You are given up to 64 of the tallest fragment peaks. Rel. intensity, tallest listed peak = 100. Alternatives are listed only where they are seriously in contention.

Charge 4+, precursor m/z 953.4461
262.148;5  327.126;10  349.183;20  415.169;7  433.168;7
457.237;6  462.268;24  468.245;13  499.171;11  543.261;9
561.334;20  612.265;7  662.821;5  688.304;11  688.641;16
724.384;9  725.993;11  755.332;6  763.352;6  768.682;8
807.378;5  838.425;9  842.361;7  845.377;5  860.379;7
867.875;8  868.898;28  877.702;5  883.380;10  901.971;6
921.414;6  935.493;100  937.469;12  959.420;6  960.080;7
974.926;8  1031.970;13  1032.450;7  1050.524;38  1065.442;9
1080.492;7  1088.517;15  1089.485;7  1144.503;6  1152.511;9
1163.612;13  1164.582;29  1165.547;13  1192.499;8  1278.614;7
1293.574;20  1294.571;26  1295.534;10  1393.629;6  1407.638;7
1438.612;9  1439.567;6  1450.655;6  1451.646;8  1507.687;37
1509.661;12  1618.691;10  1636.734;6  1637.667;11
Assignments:
262.148: y2
327.126: int. NPD
349.183: y3
415.169: b4
462.268: y4
468.245: y8²⁺
543.261: b5
561.334: y5
688.304: b18³⁺
688.641: b18³⁺+i
724.384: y6
725.993: b19³⁺
755.332: b13²⁺
768.682: b20³⁺
838.425: y7
842.361: b8
860.379: b15-NH3²⁺
868.898: b15²⁺
883.380: b24³⁺
935.493: y8
959.420: b26³⁺
974.926: b17²⁺
1031.970: b18²⁺
1050.524: y9
1088.517: b19²⁺
1152.511: b20²⁺
1163.612: y10
1278.614: y11
1293.574: b11
1294.571: b11+i
1393.629: y12
1438.612: b26²⁺
1450.655: y13
1451.646: y13+i
1507.687: y14
1509.661: b13
1618.691: y15-NH3
Ranking:
1) HGGYKPSDEH[+57.0215]KTDLNPDNLQGGDDLDPNYVLSSR 40%
2) HGGYKPSDEHK[+57.0215]TDLNPDNLQGGDDLDPNYVLSSR 15%
3) HGGYKPSDE[+57.0215]HKTDLNPDNLQGGDDLDPNYVLSSR 5%
4) other 40%
Neutral mass: 3809.755 Da

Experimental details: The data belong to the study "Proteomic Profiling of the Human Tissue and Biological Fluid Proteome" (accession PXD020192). The sample analysed here came from Homo sapiens. Sample conditions: material: frontal cortex; clinical group: normal. Proteins were digested with trypsin. These are HCD spectra acquired on Q Exactive HF.